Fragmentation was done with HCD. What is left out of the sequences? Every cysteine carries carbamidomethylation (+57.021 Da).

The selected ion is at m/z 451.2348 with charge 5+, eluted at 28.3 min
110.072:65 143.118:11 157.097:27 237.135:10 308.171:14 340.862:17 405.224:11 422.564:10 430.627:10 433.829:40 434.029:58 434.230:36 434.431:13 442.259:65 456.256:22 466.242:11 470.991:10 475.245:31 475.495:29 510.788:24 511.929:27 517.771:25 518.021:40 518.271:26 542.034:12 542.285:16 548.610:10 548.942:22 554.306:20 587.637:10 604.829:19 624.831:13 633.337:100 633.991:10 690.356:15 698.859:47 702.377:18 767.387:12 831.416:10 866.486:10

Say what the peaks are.
m/z 456.26: y4
m/z 442.26: y8 2+
m/z 510.79: y9 2+
m/z 340.86: y9 3+
m/z 554.31: y10 2+
m/z 604.83: y11 2+
m/z 633.34: y12 2+
m/z 422.56: y12 3+
m/z 698.86: y13 2+
m/z 466.24: y13 3+
m/z 767.39: y14 2+
m/z 511.93: y14 3+
m/z 831.42: y15 2+
m/z 587.64: y16 3+
m/z 433.83: y20 5+
m/z 866.49: y8-NH3
m/z 624.83: y12-NH3 2+
m/z 157.10: a2
m/z 237.14: int(HV)
m/z 308.17: int(GLH)
m/z 405.22: int(PGLH)
m/z 110.07: imm(H)
m/z 434.03: y20 5+ isotope
m/z 434.23: y20 5+ 2nd isotope
m/z 434.43: y20 5+ 3rd isotope

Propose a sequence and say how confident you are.
1. SPGLHVQHMGTSHGITRPSPR | 0.99